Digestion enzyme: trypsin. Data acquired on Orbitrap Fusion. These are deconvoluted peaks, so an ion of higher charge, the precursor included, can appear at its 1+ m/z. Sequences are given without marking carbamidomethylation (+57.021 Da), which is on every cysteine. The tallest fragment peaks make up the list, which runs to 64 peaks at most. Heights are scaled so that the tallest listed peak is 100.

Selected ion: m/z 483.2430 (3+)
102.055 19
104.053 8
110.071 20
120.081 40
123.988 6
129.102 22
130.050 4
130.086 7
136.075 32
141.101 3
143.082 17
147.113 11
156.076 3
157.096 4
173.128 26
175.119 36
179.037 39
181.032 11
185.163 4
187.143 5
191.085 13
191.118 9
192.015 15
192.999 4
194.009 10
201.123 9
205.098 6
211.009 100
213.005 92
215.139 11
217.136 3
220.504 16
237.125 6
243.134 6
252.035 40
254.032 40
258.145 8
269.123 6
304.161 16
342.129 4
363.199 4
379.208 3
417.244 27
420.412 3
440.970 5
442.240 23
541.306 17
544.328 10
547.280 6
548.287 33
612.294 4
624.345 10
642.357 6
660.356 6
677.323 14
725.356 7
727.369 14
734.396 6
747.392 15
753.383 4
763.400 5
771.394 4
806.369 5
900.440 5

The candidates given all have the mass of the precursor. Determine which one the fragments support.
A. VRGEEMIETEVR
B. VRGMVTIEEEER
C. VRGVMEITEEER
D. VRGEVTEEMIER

VRGEVTEEMIER, choice D.

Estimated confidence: 99%
Annotation:
m/z 102.055: imm E
m/z 104.053: imm M
m/z 120.081: b(2)-NH3++
m/z 175.119: y(1)
m/z 304.161: y(2)
m/z 417.244: y(3)
m/z 442.240: b(4)
m/z 541.306: b(5)
m/z 548.287: y(4)
m/z 624.345: b(6)-H2O
m/z 642.357: b(6)
m/z 677.323: y(5)
m/z 753.383: b(7)-H2O
m/z 771.394: b(7)
m/z 806.369: y(6)
m/z 900.440: b(8)